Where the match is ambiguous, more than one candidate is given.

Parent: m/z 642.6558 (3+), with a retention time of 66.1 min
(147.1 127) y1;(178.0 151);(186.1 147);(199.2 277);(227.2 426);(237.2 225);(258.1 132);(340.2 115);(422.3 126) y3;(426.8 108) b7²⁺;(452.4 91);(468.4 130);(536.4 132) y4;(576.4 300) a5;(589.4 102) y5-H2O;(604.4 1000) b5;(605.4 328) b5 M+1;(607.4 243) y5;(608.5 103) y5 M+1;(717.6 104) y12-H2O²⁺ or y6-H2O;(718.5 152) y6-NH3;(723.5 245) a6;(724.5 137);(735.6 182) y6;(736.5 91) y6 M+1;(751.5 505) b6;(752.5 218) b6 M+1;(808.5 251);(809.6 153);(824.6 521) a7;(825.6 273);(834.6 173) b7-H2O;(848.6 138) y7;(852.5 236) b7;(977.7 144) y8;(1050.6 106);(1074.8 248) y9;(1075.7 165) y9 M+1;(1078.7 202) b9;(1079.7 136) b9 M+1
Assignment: [Carbamidomethyl]-RFGGEFTPELQANFQK
Confidence: 55%
Close rivals: RFGGE[Carbamidomethyl]FTPELQANFQK - 10%
Same sequence; the site is what is uncertain.

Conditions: The digest was prepared with trypsin. The data were collected using HCD fragmentation. Fragment m/z values are accurate only to about 0.5.